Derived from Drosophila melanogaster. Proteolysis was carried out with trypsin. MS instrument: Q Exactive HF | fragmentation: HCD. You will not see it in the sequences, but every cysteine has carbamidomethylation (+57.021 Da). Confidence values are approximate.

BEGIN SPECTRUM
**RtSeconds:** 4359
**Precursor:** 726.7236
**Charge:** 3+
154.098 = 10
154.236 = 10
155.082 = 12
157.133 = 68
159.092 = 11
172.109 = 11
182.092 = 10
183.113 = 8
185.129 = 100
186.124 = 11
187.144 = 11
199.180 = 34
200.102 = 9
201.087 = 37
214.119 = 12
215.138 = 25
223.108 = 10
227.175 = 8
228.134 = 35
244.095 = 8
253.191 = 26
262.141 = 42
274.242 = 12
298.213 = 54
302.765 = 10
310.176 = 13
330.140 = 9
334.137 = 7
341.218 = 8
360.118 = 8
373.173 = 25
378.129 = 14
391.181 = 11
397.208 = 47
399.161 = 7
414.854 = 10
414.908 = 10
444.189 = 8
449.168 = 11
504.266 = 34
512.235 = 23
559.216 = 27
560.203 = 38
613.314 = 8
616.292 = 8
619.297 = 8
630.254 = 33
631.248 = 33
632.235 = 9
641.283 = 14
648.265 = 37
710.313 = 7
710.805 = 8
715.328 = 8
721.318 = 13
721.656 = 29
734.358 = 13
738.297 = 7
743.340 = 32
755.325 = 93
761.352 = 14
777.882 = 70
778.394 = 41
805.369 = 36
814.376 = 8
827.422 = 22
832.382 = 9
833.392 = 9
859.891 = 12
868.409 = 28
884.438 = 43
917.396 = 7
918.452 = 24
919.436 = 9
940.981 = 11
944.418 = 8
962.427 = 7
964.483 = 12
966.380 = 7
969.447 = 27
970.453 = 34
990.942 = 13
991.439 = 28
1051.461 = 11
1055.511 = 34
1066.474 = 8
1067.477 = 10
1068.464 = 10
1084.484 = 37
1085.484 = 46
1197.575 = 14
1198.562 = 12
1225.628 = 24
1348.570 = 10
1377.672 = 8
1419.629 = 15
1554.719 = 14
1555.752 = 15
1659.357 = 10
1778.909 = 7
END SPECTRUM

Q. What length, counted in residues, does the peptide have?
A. 19 residues long.

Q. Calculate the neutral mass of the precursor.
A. In daltons, 2177.149, from (m/z − 1.00728) × 3.

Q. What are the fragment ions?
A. 157.133 -> a2, 159.092 -> imm W, 185.129 -> b2, 262.141 -> y2, 298.213 -> b3, 330.140 -> internal-SNQ, 341.218 -> internal-LLN, 373.173 -> y3-H2O, 391.181 -> y3, 504.266 -> y4, 613.314 -> y10++, 619.297 -> y5, 734.358 -> y12++, 777.882 -> y13++, 805.369 -> y6, 827.422 -> y14++, 884.438 -> y15++, 918.452 -> y7, 940.981 -> y16++, 1055.511 -> y8, 1225.628 -> y10

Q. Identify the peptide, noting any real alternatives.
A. LALLNVSNQGLHLWDIEDK (99%)

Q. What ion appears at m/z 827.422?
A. Ion: y14++. m/z: 827.422. Corresponds to the last 14 residues (VSNQGLHLWDIEDK), charge 2+.